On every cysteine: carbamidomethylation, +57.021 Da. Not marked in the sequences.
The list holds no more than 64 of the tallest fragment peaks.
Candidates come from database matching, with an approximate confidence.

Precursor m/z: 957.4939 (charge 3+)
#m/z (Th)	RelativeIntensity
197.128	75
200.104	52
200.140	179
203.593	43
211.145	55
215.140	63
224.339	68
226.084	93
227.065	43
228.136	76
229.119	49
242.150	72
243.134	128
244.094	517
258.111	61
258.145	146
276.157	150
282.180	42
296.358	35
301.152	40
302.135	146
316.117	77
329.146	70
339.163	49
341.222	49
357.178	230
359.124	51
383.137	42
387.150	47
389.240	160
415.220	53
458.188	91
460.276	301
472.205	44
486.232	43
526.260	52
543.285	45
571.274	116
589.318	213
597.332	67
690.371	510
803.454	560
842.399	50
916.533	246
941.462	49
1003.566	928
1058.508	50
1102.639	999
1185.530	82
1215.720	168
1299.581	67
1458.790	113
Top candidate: AAGEELKNQDENIDQLVSILTEALEK (almost certain)
Modifications: none; Formula: C122H204N32O47; Mass error: +1.5 ppm; Cleavages seen: 18 of 25; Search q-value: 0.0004; Species: Sordaria macrospora; Measured neutral mass: 2869.460 Da; Peptide ends: one end was not made by the enzyme; Stretches of unproven order: A1-G3, K7-Q9, D10-E11, D14-Q15, E25-K26
Fragment matches:
276.157,y(2)
389.240,y(3)
460.276,y(4)
589.318,y(5)
690.371,y(6)
803.454,y(7)
916.533,y(8)
1003.566,y(9)
1102.639,y(10)
1215.720,y(11)
1458.790,y(13)
200.104,b(3)
329.146,b(4)
458.188,b(5)
571.274,b(6)
941.462,b(9)
1185.530,b(11)
1299.581,b(12)
258.145,y(2)-H2O
301.152,a(4)
197.128,int(LT-H2O)
200.140,int(NI-CO)
215.140,int(LT)
228.136,int(NI)
229.119,int(ID)
242.150,int(QL)
243.134,int(EL)
244.094,int(QD)
302.135,int(TEA)
316.117,int(GEE)
357.178,int(ENI)
387.150,int(AGEE)
415.220,int(LTEA)
472.205,int(DENI)
486.232,int(KNQD)

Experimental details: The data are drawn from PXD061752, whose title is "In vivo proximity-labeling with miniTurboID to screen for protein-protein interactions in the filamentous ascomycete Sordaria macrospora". The material is from Sordaria macrospora. Sample details: material: mycelium, biotin affinity-enriched proteins; medium: Biomalt maize medium. Proteins were digested with trypsin. The data come from Q Exactive HF. Processing: isotope clusters collapsed and converted to charge 1; other peaks left as measured.